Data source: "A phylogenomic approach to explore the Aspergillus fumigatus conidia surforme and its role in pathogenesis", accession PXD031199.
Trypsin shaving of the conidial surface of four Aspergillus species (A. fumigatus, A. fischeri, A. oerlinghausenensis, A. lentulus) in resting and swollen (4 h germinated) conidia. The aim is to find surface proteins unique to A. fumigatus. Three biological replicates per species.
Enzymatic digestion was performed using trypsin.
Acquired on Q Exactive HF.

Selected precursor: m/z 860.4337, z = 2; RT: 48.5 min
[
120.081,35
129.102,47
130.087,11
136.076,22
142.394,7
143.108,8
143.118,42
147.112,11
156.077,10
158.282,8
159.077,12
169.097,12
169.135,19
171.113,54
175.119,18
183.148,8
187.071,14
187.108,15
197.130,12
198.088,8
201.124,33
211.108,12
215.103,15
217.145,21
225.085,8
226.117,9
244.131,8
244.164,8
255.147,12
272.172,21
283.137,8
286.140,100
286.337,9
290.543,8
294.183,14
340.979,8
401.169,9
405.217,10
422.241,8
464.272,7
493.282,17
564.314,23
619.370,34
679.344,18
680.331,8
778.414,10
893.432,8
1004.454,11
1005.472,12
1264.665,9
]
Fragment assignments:
* 120.081 = imm(F)
* 129.102 = y1-H2O
* 130.087 = y1-NH3
* 143.118 = a2
* 147.112 = y1
* 159.077 = int DA-CO
* 171.113 = b2
* 187.071 = int DA
* 187.108 = int VD-CO
* 215.103 = int VD
* 226.117 = int SGV-H2O
* 244.131 = int SGV
* 286.140 = b3
* 294.183 = y2
* 401.169 = int DVDA
* 405.217 = y3-NH3
* 422.241 = y3
* 493.282 = y4
* 564.314 = y5
* 679.344 = y6
* 778.414 = y7
* 893.432 = y8
* 1004.454 = y9-NH3
Call: AVDIGSGVQDVDAAQFK (99%)
Error: +3.1 ppm; Observed mass: 1718.853 Da; Stretches of unproven order: A1-V2, I4-Q9